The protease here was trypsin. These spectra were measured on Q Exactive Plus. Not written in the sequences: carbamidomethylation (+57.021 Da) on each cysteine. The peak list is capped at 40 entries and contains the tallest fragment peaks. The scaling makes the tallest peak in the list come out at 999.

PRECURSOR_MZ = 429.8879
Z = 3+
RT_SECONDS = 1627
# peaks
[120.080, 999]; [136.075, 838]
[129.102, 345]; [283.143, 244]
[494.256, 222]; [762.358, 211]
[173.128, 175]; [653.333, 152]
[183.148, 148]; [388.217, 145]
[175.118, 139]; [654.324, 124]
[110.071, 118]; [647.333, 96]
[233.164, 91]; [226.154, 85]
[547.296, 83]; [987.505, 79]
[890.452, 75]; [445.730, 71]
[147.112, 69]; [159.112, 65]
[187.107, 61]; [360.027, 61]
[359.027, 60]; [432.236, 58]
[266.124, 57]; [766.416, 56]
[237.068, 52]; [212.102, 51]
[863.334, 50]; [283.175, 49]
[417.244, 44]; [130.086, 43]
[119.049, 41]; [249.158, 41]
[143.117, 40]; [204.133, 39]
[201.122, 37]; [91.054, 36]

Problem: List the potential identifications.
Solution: YFNPIGAHPSGK
Estimated confidence: 99%

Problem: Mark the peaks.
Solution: 120.080 [imm F] | 136.075 [imm Y] | 129.102 [y1-18] | 283.143 [a2] | 653.333 [y7] | 388.217 [y4] | 110.071 [imm H] | 147.112 [y1] | 187.107 [y2-17] | 432.236 [y9(2+)] | 266.124 [int GAH] | 766.416 [y8] | 212.102 [int NP] | 130.086 [y1-17] | 204.133 [y2]
Probably co-isolated: VSIPKDTELER, 3+, precursor 429.57. Ions: 175.118 [y1] | 417.244 [y3] | 647.333 [y5] | 762.358 [y6] | 890.452 [y7] | 987.505 [y8]